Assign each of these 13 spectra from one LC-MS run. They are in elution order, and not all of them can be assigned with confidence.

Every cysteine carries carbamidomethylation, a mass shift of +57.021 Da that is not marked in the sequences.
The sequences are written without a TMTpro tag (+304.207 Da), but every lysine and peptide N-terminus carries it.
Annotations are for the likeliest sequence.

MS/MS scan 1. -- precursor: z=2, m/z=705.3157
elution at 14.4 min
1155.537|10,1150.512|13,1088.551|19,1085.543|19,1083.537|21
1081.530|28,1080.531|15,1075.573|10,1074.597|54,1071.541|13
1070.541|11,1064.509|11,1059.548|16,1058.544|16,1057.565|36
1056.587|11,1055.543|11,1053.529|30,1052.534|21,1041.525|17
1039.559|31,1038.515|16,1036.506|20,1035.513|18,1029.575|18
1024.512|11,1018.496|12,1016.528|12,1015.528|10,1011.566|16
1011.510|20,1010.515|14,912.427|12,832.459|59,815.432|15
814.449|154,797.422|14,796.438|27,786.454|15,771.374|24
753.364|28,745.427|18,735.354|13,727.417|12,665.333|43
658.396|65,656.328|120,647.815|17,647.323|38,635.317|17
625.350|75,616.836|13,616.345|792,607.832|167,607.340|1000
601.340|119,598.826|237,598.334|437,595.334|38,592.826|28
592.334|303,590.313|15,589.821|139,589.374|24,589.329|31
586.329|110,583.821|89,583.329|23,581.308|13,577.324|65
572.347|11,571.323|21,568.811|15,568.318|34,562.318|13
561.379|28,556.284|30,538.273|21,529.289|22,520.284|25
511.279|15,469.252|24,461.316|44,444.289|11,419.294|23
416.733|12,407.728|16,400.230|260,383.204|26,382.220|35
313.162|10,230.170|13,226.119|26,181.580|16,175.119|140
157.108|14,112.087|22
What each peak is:
ion	m/z
y1	175.119
y3	400.230
b1	461.316
b3	589.374
y1-H2O	157.108
y3-H2O	382.220
y3-NH3	383.204
y4-H3PO4	469.252
y5-H3PO4	556.284
b3-NH3	572.347
b4-H3PO4	658.396
b5-H3PO4	745.427
b6-H3PO4	912.427
a3	561.379
parent-H3PO4(2+)	656.328
Imm-R-NH3	112.087
Sequence: RGAS[Phospho]SS[Phospho]PQR
Confidence in the match: 85%
Close rivals: something else (confidence 15%)
PTMs: phosphorylation on S4 and phosphorylation on S6; Elemental formula: C44[13C]7H91N17[15N]2O23P2; Explained intensity: 15%; Observed mass: 1408.617 Da

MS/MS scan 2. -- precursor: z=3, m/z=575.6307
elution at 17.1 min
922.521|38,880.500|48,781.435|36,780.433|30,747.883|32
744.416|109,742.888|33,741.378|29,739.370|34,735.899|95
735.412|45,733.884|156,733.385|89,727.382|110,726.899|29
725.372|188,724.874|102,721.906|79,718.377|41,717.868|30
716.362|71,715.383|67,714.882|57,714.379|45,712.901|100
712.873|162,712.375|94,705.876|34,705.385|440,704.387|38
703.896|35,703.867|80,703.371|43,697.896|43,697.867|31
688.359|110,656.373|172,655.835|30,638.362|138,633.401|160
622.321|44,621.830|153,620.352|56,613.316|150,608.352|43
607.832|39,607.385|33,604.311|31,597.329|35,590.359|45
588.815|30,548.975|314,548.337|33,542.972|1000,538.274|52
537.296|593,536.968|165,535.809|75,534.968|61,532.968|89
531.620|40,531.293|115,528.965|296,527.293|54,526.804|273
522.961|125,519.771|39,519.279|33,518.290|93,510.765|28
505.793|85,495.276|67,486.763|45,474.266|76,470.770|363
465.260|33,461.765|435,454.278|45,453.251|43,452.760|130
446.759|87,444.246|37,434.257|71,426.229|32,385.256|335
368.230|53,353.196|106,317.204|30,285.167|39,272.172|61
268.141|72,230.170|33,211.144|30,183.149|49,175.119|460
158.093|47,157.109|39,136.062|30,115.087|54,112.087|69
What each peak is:
ion	m/z
y1	175.119
y3	385.256
b1	434.257
b2	590.359
b3	705.385
b3(2+)	353.196
b5(2+)	495.276
y1-H2O	157.109
y1-NH3	158.093
y3-NH3	368.230
y4-H3PO4	454.278
y6-H3PO4	638.362
y8-H3PO4	922.521
y8-H3PO4(2+)	461.765
y9-H3PO4(2+)	519.279
y10-H3PO4(2+)	597.329
b3-NH3	688.359
b5-NH3(2+)	486.763
b8-H3PO4(2+)	621.830
b10-H3PO4(2+)	726.899
parent-H3PO4(3+)	542.972
Imm-R-NH3	112.087
Sequence: ERDQRPSS[Phospho]PIR
Confidence in the match: 95%
Close rivals: -
PTMs: phosphorylation on S8; Elemental formula: C62[13C]7H119N22[15N]2O25P; Explained intensity: 36%; Observed mass: 1723.870 Da

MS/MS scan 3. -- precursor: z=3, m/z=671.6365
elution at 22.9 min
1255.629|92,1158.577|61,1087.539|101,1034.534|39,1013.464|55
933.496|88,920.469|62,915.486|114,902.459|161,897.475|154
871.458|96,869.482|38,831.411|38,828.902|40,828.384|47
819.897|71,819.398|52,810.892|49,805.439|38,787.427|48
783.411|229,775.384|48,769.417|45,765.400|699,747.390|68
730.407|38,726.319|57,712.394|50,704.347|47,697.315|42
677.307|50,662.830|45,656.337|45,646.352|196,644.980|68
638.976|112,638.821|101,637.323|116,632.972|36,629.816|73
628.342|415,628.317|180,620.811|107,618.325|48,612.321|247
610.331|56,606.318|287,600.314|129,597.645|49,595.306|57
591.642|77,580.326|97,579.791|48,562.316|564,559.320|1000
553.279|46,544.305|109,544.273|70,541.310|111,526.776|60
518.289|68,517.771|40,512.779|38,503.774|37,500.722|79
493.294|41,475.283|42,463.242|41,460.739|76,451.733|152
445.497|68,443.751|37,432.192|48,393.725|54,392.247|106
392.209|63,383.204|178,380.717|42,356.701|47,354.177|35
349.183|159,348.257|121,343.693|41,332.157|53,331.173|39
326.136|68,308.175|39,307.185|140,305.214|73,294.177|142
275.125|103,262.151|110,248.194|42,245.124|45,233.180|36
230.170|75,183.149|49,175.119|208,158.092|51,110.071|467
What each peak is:
ion	m/z
y1	175.119
y2	262.151
y3	349.183
y5	559.320
y6	726.319
y7(2+)	432.192
y8(2+)	500.722
y12(2+)	677.307
b1	392.247
b2	493.294
b5	828.384
b7	1013.464
y1-NH3	158.092
y2-NH3	245.124
y3-H2O	331.173
y3-NH3	332.157
y5-H2O	541.310
y6-H3PO4	628.342
y7-H3PO4	765.400
y7-H3PO4(2+)	383.204
y8-H3PO4	902.459
y8-H3PO4(2+)	451.733
y10-H3PO4	1087.539
y10-H3PO4(2+)	544.273
y11-H3PO4	1158.577
y11-H3PO4(2+)	579.791
y12-H3PO4	1255.629
y12-H3PO4(2+)	628.317
b2-H2O	475.283
b3-H3PO4	562.316
b5-H3PO4	730.407
b6-H3PO4	787.427
b7-H3PO4	915.486
b8-H3PO4(2+)	526.776
b9-H3PO4(2+)	595.306
parent-H3PO4(3+)	638.976
internal HH	275.125
internal PAGQ	354.177
Imm-H	110.071
tag ion	305.214
Sequence: STS[Phospho]PAGQHHS[Phospho]PISSR
Confidence in the match: 99%
Close rivals: -
PTMs: phosphorylation on S3 and phosphorylation on S10; Elemental formula: C71[13C]7H128N24[15N]2O32P2; Explained intensity: 57%; Observed mass: 2011.888 Da

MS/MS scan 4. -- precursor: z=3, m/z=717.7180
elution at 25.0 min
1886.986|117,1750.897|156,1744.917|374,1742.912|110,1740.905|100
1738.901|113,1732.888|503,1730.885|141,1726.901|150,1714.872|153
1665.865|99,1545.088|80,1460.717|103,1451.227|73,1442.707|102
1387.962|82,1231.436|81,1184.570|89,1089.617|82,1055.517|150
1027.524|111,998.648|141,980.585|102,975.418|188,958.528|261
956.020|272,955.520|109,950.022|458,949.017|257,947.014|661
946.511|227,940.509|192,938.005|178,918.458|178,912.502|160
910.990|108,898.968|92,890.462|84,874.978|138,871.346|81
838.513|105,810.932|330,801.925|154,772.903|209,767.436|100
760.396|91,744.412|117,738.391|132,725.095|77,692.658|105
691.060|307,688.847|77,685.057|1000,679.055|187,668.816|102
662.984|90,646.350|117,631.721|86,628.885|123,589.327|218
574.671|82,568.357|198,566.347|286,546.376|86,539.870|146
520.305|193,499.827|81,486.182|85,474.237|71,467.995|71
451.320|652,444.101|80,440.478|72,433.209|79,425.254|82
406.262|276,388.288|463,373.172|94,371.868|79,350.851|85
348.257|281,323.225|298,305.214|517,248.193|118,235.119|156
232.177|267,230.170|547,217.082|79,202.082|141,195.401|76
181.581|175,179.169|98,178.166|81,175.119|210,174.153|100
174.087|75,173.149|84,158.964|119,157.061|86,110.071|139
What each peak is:
ion	m/z
y1	451.320
y2	566.347
y3	998.648
y3(2+)	499.827
y4(2+)	568.357
b1	406.262
b2	520.305
y8-H3PO4(2+)	767.436
b3-H3PO4	589.327
b6-H3PO4	918.458
b7-H3PO4	1055.517
b8-H3PO4(2+)	744.412
b9-H3PO4(2+)	801.925
parent-H3PO4(3+)	685.057
Imm-H	110.071
tag ion	305.214
Sequence: TNS[Phospho]TNNHKDK
Confidence in the match: 75%
Close rivals: TNST[Phospho]NNHKDK (confidence 20%)
The site of the modification is ambiguous.
Observed mass: 2150.132 Da

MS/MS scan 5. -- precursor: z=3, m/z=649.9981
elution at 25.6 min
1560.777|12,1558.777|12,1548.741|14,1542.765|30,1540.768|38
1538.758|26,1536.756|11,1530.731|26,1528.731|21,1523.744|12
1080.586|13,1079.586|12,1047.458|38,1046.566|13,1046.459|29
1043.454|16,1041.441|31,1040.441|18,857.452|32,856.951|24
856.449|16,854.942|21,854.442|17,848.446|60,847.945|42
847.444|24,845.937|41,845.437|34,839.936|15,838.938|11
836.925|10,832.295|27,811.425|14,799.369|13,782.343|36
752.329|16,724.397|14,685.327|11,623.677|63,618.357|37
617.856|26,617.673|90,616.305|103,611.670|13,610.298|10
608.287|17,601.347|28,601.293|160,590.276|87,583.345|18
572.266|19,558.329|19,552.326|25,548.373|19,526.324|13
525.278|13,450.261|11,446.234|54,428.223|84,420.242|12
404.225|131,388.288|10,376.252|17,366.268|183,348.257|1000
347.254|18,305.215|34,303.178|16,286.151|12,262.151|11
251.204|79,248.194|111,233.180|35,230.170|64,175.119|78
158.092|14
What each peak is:
ion	m/z
y1	175.119
y2	303.178
y3	404.225
y5	616.305
b1	376.252
b4(2+)	526.324
b5(2+)	583.345
y1-NH3	158.092
y2-NH3	286.151
y6-H3PO4	685.327
y7-H3PO4	799.369
b6-H3PO4(2+)	617.856
a1	348.257
tag ion	305.215
b6-H3PO4(2+) isotope	618.357
Sequence: AKNENS[Phospho]PDTQR
Confidence in the match: 99%
Close rivals: -
PTMs: phosphorylation on S6; Elemental formula: C65[13C]14H133N20[15N]4O30P; Explained intensity: 42%; Observed mass: 1946.972 Da

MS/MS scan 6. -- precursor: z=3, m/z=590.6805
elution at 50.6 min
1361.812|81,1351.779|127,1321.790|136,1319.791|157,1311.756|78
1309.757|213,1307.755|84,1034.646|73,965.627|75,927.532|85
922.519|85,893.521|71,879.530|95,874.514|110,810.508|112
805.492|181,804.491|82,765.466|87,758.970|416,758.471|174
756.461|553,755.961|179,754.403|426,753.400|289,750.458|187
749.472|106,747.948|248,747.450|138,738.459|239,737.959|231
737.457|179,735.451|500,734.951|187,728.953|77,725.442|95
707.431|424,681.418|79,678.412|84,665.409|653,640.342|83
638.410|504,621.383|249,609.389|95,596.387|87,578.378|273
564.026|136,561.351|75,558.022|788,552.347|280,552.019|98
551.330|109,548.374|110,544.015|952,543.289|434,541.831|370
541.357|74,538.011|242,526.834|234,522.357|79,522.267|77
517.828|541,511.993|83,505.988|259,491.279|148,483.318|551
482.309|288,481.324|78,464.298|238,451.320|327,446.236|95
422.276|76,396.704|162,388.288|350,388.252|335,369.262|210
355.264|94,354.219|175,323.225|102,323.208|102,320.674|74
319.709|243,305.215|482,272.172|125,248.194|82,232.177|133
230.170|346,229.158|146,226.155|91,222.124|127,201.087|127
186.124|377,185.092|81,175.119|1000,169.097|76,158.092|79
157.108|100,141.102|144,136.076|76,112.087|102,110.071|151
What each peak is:
ion	m/z
y1	175.119
y4	541.357
y5	638.410
y5(2+)	319.709
b1(2+)	369.262
b3	965.627
b3(2+)	483.318
y1-H2O	157.108
y1-NH3	158.092
y5-NH3	621.383
y6-H3PO4	707.431
y6-H3PO4(2+)	354.219
b4-H3PO4	1034.646
b4-H3PO4(2+)	517.828
b8-H3PO4(2+)	749.472
parent-H3PO4(3+)	558.022
internal PPIR	464.298
Imm-R-NH3	112.087
tag ion	305.215
Sequence: KIDS[Phospho]PPIRR
Confidence in the match: 99%
Close rivals: -
PTMs: phosphorylation on S4; Elemental formula: C63[13C]14H135N18[15N]4O22P; Explained intensity: 28%; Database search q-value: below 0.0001; Observed mass: 1769.020 Da

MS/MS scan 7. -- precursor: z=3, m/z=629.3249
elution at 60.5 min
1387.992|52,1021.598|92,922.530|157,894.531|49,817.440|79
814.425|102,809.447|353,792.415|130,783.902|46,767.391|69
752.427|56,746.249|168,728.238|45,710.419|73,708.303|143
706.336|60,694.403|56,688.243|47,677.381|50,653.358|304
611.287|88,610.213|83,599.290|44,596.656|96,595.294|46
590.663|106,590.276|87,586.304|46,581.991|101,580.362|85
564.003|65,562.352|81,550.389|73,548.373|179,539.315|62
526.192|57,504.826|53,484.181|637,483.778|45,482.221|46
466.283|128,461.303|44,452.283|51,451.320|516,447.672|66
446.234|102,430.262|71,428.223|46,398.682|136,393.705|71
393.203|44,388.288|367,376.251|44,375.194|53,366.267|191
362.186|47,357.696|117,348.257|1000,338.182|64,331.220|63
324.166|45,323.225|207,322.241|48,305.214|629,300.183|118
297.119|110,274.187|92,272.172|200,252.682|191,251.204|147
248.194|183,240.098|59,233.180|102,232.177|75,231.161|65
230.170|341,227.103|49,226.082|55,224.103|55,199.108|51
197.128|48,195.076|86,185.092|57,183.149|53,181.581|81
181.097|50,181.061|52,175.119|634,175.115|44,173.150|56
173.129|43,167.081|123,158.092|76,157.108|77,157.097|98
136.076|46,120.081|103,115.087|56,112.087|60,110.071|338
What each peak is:
ion	m/z
y1	175.119
y2	331.220
b1	452.283
b2	539.315
b3	653.358
b4	752.427
b5	809.447
b6	922.530
b7	1021.598
y1-H2O	157.108
y1-NH3	158.092
y6-H3PO4	767.391
b5-NH3	792.415
a6	894.531
internal VHT	338.182
Imm-H	110.071
Imm-R-NH3	112.087
Imm-F	120.081
tag ion	305.214
Sequence: FSNVGLVHTS[Phospho]ERR
Confidence in the match: 65%
Close rivals: FSNVGLVHT[Phospho]SERR (confidence 30%)
The site of the modification is ambiguous.
Observed mass: 1884.953 Da

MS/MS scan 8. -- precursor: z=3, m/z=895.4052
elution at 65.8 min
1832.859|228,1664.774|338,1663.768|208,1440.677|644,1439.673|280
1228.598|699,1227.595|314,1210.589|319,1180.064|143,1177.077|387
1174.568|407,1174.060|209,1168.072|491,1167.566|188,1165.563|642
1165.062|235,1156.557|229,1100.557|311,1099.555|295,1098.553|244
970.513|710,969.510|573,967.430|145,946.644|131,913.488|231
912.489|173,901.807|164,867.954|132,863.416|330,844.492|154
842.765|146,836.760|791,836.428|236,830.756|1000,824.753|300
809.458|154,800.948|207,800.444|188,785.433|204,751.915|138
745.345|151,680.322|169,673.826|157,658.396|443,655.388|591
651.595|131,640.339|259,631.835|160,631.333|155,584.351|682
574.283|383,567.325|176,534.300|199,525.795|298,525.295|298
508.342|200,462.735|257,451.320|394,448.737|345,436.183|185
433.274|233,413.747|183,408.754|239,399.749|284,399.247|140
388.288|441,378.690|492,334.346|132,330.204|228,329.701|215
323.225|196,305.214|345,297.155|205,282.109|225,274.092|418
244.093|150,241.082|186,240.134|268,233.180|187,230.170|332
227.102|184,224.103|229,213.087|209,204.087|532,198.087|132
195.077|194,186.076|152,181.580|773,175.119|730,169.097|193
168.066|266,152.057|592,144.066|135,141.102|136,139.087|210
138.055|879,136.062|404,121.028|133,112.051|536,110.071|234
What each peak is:
ion	m/z
y1	175.119
y6	584.351
y7	655.388
y10	912.489
y11	969.510
y12	1098.553
y13	1227.595
y15	1439.673
b1	433.274
b3(2+)	378.690
b5(2+)	462.735
y6-NH3	567.325
b3-H3PO4	658.396
b3-H3PO4(2+)	329.701
b5-H3PO4(2+)	413.747
b8-H3PO4(2+)	574.283
b10-H3PO4(2+)	680.322
internal APA	240.134
internal EGG	244.093
internal PAAG	297.155
tag ion	305.214
y12 isotope	1099.555
y12 2nd isotope	1100.557
Sequence: QRS[Phospho]PAPGS[Phospho]PDEEGGAEAPAAGIR
Confidence in the match: 99%
Close rivals: -
PTMs: phosphorylation on S3 and phosphorylation on S8; Elemental formula: C99[13C]7H173N31[15N]2O44P2; Explained intensity: 25%; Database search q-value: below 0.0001; Observed mass: 2683.194 Da

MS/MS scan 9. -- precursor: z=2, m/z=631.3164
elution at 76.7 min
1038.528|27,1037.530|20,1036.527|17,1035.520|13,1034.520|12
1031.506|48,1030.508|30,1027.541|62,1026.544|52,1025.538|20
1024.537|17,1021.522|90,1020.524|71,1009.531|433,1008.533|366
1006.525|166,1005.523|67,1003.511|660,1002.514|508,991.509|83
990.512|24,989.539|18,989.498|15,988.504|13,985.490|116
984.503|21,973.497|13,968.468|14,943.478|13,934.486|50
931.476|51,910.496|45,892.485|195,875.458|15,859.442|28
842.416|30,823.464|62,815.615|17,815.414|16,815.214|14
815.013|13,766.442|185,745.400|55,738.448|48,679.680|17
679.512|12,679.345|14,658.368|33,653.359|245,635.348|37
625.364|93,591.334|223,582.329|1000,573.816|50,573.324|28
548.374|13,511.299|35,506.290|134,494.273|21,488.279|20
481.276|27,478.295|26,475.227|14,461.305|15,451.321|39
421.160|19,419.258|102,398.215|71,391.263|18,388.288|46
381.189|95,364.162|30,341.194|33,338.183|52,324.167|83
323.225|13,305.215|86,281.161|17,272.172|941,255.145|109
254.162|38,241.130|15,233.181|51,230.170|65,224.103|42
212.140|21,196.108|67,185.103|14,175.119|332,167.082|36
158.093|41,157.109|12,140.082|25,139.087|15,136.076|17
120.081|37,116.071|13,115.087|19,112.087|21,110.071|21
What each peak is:
ion	m/z
y1	175.119
y2	272.172
b1	419.258
b2	506.290
b3	653.359
b4	766.442
b5	823.464
y1-H2O	157.109
y1-NH3	158.093
y2-H2O	254.162
y2-NH3	255.145
y3-H3PO4	341.194
y3-H2O	421.160
y4-H3PO4	398.215
y5-H3PO4	511.299
y6-H3PO4	658.368
y7-H3PO4	745.400
b2-H2O	488.279
b3-H2O	635.348
b6-H3PO4	892.485
b7-H3PO4	989.539
a1	391.263
a2	478.295
a3	625.364
a4	738.448
parent-H3PO4(2+)	582.329
Imm-R-NH3	112.087
Imm-F	120.081
tag ion	305.215
Sequence: NSFLGS[Phospho]PR
Confidence in the match: 99%
Close rivals: -
PTMs: phosphorylation on S6; Elemental formula: C46[13C]7H86N13[15N]2O18P; Explained intensity: 47%; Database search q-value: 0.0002; Observed mass: 1260.618 Da

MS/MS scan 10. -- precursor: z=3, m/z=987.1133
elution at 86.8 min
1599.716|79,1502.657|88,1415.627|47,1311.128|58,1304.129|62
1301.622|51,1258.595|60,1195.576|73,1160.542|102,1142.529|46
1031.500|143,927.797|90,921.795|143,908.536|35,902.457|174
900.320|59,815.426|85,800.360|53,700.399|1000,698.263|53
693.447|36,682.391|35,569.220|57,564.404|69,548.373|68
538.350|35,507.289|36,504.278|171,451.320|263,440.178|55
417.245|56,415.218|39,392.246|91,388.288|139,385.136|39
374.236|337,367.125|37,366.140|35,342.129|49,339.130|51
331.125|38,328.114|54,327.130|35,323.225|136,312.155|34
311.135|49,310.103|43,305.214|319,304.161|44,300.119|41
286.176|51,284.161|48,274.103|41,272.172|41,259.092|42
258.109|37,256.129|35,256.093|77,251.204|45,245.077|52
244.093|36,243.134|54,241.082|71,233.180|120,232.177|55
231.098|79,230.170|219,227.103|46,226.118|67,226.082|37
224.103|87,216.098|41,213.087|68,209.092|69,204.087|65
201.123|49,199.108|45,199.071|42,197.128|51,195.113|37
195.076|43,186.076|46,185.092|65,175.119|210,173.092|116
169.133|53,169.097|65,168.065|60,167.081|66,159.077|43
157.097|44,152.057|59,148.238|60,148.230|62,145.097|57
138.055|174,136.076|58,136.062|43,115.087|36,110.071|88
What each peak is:
ion	m/z
y1	451.320
y2	564.404
y3	693.447
y5	908.536
y18-H3PO4(2+)	1195.576
Imm-Y	136.076
tag ion	305.214
Sequence: S[Phospho]PGYES[Phospho]ESSRYESQNTELK
Confidence in the match: 10%
Close rivals: SPGY[Phospho]ES[Phospho]ESSRYESQNTELK (confidence 10%); S[Phospho]PGYESESSRYES[Phospho]QNTELK (confidence 10%); SPGY[Phospho]ESESSRYES[Phospho]QNTELK (confidence 5%); something else (confidence 65%)
The site of the modification is ambiguous.
Observed mass: 2958.318 Da

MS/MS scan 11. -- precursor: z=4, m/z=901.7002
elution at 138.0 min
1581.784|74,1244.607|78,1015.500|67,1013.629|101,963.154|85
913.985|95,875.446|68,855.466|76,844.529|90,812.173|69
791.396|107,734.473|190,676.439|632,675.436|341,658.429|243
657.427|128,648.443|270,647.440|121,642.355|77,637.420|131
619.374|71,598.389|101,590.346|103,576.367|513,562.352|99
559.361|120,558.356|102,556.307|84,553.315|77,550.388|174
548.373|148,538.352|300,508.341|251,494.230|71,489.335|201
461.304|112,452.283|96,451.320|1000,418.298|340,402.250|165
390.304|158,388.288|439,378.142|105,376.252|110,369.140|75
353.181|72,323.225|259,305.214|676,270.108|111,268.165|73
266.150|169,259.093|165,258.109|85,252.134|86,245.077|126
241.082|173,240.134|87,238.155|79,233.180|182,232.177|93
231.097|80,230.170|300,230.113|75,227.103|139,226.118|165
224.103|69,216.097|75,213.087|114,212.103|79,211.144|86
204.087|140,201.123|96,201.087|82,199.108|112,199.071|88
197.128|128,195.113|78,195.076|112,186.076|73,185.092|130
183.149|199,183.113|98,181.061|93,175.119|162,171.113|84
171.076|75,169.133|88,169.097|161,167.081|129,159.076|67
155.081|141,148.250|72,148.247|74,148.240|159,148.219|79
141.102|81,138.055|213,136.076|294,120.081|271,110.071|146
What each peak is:
ion	m/z
y1	451.320
y2	538.352
y3	637.420
y4	734.473
y7(2+)	556.307
b3	590.346
b9	1244.607
b12	1581.784
b12(2+)	791.396
y5-H3PO4(2+)	402.250
y7-H3PO4	1013.629
a3	562.352
Imm-H	110.071
Imm-F	120.081
tag ion	305.214
Sequence: GDIFDGTSFSHLPPSSSDGQGVPLS[Phospho]PVSK
Confidence in the match: 90%
Close rivals: -
PTMs: phosphorylation on S25; Elemental formula: C144[13C]14H246N35[15N]4O54P; Explained intensity: 23%; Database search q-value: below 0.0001; Observed mass: 3602.772 Da

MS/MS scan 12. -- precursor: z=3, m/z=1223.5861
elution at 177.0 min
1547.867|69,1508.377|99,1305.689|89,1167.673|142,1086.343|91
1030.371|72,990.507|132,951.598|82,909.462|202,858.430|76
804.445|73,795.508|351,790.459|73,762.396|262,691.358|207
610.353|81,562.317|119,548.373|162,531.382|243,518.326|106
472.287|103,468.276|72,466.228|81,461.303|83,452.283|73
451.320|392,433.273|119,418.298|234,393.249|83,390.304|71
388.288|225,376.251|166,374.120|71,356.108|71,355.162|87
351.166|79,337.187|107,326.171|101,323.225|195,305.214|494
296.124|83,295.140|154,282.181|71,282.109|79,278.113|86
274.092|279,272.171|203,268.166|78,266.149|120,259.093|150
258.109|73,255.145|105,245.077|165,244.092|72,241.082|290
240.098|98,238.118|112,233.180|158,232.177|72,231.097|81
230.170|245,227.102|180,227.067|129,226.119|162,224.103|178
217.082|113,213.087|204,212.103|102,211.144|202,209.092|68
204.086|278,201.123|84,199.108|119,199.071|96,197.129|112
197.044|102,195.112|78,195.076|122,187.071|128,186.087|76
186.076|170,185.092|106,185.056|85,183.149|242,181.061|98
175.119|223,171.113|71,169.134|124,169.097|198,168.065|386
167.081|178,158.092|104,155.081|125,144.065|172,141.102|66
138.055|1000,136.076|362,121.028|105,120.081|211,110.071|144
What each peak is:
ion	m/z
y1	175.119
y2	272.171
y4	472.287
y7	795.508
y9	951.598
y11	1167.673
b1	376.251
b3	562.317
b5	804.445
b7	990.507
b10	1305.689
y1-NH3	158.092
y2-NH3	255.145
tag ion	305.214
Sequence: AEGIEGETLTAS[Phospho]PQAPGS[Phospho]PEDSEGVPLISLPR
Confidence in the match: 75%
Close rivals: something else (confidence 25%)
Observed mass: 3667.736 Da

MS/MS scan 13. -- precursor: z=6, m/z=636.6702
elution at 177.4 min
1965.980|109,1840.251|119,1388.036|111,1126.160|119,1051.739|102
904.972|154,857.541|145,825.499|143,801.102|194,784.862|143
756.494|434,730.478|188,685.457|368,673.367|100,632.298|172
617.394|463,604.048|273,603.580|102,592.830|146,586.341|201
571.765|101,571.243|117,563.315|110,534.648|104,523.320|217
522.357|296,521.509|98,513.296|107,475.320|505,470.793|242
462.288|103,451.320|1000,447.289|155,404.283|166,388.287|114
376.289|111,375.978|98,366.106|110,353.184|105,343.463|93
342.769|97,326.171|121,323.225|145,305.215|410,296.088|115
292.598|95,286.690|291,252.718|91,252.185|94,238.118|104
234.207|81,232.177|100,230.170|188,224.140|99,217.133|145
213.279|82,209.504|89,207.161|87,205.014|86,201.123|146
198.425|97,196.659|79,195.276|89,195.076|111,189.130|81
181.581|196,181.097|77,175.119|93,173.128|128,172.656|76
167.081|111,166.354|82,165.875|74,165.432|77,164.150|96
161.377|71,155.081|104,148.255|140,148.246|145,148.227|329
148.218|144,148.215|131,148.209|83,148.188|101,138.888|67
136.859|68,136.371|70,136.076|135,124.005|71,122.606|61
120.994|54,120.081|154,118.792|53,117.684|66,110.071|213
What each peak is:
ion	m/z
y1	451.320
y2	522.357
b1	404.283
b2	475.320
b4	685.457
b5	756.494
b6	857.541
a1	376.289
Imm-F	120.081
tag ion	305.215
Sequence: VAPLATT[Phospho]EDSLASIPFIDEPTSPSIDLQAK
Confidence in the match: 50%
Close rivals: something else (confidence 50%)
Observed mass: 3813.978 Da

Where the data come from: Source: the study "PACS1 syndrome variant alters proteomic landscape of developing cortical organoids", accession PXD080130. organism=Homo sapiens. Sample details: material: cortical organoids. enzyme=trypsin. Acquired on Orbitrap Fusion Lumos with HCD.